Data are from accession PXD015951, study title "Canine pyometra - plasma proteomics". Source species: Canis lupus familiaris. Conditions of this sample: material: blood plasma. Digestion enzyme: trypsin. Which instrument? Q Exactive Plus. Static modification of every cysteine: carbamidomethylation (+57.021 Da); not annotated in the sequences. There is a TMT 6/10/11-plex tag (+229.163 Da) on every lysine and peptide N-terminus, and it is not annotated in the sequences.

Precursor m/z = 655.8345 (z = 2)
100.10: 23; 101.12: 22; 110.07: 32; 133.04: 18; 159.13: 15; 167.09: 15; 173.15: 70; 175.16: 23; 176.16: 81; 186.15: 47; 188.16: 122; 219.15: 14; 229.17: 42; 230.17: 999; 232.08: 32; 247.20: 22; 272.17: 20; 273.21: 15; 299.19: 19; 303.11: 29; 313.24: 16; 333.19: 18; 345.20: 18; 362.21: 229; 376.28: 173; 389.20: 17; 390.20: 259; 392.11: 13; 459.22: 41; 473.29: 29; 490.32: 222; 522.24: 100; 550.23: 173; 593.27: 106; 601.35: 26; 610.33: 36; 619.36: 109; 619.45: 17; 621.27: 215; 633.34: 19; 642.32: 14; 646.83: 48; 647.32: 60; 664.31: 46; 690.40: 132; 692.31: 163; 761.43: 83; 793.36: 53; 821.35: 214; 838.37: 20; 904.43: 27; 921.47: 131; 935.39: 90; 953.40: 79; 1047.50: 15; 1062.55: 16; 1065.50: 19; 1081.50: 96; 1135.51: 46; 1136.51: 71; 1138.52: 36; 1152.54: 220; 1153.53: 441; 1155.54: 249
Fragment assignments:
376.28 → y1
490.32 → y2
619.36 → y3
690.40 → y4
761.43 → y5
921.47 → y6
390.20 → b1
550.23 → b2
621.27 → b3
692.31 → b4
821.35 → b5
935.39 → b6
473.29 → y2-NH3
601.35 → y3-H2O
362.21 → a1
522.24 → a2
593.27 → a3
664.31 → a4
793.36 → a5
646.83 → parent-H2O 2+
647.32 → parent-NH3 2+
232.08 → internal-CA
303.11 → internal-CAA
133.04 → Imm-C(cam)
230.17 → whole tag
Peptide candidates: {"CCAAENK": "confident, 99%"}
Modifications: only the fixed ones
Molecular formula: C47[13C]8H93N13[15N]2O17S2
Precursor error: +1.5 ppm
Matched intensity: 64%
Bond coverage: 6 of 6
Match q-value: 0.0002
Protein match: Albumin (ALB, P49822)
Species: Canis lupus
Neutral mass: 1309.654 Da